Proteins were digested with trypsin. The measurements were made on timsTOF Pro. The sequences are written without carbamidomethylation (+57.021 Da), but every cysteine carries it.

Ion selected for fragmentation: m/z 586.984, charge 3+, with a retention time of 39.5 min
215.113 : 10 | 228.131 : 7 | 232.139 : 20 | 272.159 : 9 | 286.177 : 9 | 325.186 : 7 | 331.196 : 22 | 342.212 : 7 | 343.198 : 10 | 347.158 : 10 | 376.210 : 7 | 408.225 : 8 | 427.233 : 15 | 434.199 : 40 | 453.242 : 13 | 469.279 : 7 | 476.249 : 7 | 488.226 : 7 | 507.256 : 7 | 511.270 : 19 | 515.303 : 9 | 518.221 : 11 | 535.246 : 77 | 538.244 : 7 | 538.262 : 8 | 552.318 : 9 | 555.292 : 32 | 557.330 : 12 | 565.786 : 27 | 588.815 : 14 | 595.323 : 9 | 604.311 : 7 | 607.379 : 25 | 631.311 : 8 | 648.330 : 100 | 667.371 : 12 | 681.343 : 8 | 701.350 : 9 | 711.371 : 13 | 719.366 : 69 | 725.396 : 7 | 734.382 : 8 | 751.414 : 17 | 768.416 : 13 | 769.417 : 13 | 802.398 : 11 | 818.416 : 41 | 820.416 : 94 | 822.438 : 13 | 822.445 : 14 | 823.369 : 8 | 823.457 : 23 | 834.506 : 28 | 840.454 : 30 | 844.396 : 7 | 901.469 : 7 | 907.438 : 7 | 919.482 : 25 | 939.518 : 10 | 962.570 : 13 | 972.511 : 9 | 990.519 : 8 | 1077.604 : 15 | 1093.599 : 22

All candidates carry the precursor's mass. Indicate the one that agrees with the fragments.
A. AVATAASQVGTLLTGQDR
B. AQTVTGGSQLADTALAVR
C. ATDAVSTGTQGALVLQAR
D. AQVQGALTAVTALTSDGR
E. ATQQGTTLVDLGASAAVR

(D)
b and y ions that find a matching peak: 1 for A, 0 for B, 1 for C, 13 for D and 0 for E.

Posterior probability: 0.99
Explained peaks: 232.139 [y2+]; 434.199 [y4+]; 535.246 [y5+]; 648.330 [y6+]; 719.366 [y7+]; 820.416 [y8+]; 919.482 [y9+]; 990.519 [y10+]; 427.233 [b4+]; 555.292 [b6+]; 769.417 [b8+]; 840.454 [b9+]; 939.518 [b10+]; 215.113 [y2-NH3+]; 518.221 [y5-NH3+]; 631.311 [y6-NH3+]; 701.350 [y7-H2O+]; 802.398 [y8-H2O+]; 901.469 [y9-H2O+]; 972.511 [y10-H2O+]; 538.262 [b6-NH3+]; 751.414 [b8-H2O+]; 822.445 [b9-H2O+]; 1093.599 [b12-H2O+]; 272.159 [TAV internal]; 286.177 [ALT internal]; 343.198 [GALT internal]